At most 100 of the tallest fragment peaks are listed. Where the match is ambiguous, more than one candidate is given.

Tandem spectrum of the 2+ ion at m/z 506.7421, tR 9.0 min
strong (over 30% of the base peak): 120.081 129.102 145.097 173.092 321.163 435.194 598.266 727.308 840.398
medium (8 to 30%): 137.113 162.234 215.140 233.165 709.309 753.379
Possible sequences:
1. TAIEYNC(pam)K, 0.75
2. another sequence or form, 0.25
Neutral mass: 1011.470 Da
Identified fragments:
mz,ion
129.102,y1-H2O
145.097,a2
173.092,b2
321.163,y2
435.194,y3
598.266,y4
709.309,y5-H2O
727.308,y5
840.398,y6

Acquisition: Species of origin: Eubacterium maltosivorans. Proteolysis was carried out with trypsin. Fragmentation: HCD; instrument: Orbitrap Exploris 480.